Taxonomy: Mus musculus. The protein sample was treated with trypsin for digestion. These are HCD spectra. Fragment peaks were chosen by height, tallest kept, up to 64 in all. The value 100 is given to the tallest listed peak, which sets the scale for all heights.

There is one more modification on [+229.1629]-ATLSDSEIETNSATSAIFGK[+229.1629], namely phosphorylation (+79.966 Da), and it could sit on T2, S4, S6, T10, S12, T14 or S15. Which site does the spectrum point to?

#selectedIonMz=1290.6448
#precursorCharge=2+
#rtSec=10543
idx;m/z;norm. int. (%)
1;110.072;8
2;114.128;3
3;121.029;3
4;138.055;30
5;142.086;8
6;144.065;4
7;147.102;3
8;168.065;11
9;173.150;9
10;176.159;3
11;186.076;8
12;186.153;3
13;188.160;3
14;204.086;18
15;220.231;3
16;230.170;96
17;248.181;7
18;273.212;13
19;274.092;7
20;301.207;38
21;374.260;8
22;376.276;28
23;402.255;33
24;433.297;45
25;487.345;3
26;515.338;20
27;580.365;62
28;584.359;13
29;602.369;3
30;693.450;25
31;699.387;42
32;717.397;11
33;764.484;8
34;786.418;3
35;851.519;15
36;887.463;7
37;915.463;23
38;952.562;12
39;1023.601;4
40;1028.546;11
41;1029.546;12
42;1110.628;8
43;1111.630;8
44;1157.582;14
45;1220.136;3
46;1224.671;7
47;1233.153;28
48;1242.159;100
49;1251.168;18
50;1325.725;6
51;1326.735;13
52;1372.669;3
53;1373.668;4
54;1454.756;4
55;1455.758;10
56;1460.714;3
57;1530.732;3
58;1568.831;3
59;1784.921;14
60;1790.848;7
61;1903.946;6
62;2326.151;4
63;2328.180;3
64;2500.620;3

With the modification at S6, the peptide reads [+229.1629]-ATLSDS[+79.9663]EIETNSATSAIFGK[+229.1629]. Looking at b4+ at 602.369 and b5+ at 717.397, the match is with S6, not with S4. The site that agrees with b2+ at 402.255, b3+ at 515.338 and b5+ at 717.397 is S6 and not T2. What is seen for y11+ at 1325.725 and y12+ at 1454.756 fits S6 and does not fit T10.

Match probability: 99%
Matched peaks: 230.170 -> whole tag, 273.212 -> a1+, 301.207 -> b1+, 374.260 -> a2+, 376.276 -> y1+, 402.255 -> b2+, 433.297 -> y2+, 487.345 -> a3+, 515.338 -> b3+, 580.365 -> y3+, 584.359 -> b4-H2O+, 602.369 -> b4+, 693.450 -> y4+, 699.387 -> b5-H2O+, 717.397 -> b5+, 764.484 -> y5+, 786.418 -> b6-H3PO4+, 851.519 -> y6+, 915.463 -> b7-H3PO4+, 952.562 -> y7+, 1023.601 -> y8+, 1028.546 -> b8-H3PO4+, 1029.546 -> b8-H3PO4+ M+1, 1110.628 -> y9+, 1111.630 -> y9+ M+1, 1157.582 -> b9-H3PO4+, 1224.671 -> y10+, 1325.725 -> y11+, 1372.669 -> b11-H3PO4+, 1373.668 -> b11-H3PO4+ M+1, 1454.756 -> y12+